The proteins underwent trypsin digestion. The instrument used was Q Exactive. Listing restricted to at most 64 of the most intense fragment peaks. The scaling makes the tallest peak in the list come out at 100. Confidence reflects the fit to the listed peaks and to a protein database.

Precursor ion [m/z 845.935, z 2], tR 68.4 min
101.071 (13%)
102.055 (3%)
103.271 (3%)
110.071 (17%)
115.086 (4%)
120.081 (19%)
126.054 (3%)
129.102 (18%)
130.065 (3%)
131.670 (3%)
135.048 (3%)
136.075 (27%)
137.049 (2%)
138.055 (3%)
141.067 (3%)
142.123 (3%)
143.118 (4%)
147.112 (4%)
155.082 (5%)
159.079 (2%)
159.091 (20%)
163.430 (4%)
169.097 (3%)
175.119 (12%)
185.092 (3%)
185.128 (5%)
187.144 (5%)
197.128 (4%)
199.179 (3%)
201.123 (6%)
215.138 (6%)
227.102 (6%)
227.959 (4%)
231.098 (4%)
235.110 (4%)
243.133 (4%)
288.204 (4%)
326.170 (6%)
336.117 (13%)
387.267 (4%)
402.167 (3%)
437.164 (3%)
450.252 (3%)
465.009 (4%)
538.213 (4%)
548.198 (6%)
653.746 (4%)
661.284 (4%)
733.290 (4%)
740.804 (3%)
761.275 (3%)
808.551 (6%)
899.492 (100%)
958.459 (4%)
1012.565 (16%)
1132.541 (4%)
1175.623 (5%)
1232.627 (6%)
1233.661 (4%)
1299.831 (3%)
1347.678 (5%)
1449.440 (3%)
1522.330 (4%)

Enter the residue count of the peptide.
15 residues long.

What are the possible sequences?
ITEDGYIPTAQDVLR
How sure: 99%

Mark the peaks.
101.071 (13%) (imm Q)
102.055 (3%) (imm E)
103.271 (3%) (?)
110.071 (17%) (?)
115.086 (4%) (?)
120.081 (19%) (?)
126.054 (3%) (?)
129.102 (18%) (?)
130.065 (3%) (?)
131.670 (3%) (?)
135.048 (3%) (?)
136.075 (27%) (imm Y)
137.049 (2%) (?)
138.055 (3%) (?)
141.067 (3%) (?)
142.123 (3%) (?)
143.118 (4%) (?)
147.112 (4%) (?)
155.082 (5%) (?)
159.079 (2%) (?)
159.091 (20%) (?)
163.430 (4%) (?)
169.097 (3%) (?)
175.119 (12%) (y1)
185.092 (3%) (?)
185.128 (5%) (?)
187.144 (5%) (a2)
197.128 (4%) (b2-H2O)
199.179 (3%) (?)
201.123 (6%) (?)
215.138 (6%) (b2)
227.102 (6%) (?)
227.959 (4%) (?)
231.098 (4%) (int. TE)
235.110 (4%) (?)
243.133 (4%) (?)
288.204 (4%) (y2)
326.170 (6%) (b3-H2O)
336.117 (13%) (int. DGY)
387.267 (4%) (y3)
402.167 (3%) (?)
437.164 (3%) (?)
450.252 (3%) (y8²⁺)
465.009 (4%) (?)
538.213 (4%) (?)
548.198 (6%) (?)
653.746 (4%) (?)
661.284 (4%) (b6-H2O)
733.290 (4%) (?)
740.804 (3%) (?)
761.275 (3%) (?)
808.551 (6%) (?)
899.492 (100%) (y8)
958.459 (4%) (?)
1012.565 (16%) (y9)
1132.541 (4%) (?)
1175.623 (5%) (y10)
1232.627 (6%) (?)
1233.661 (4%) (?)
1299.831 (3%) (?)
1347.678 (5%) (y12)
1449.440 (3%) (?)
1522.330 (4%) (?)

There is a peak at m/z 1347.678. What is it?
m/z 1347.678 is due to y12, that is, the last 12 residues (DGYIPTAQDVLR), charge 1+.

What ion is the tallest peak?
m/z 899.492 is labelled y8, which refers to the last 8 residues (PTAQDVLR), charge 1+.

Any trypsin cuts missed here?
The peptide contains none.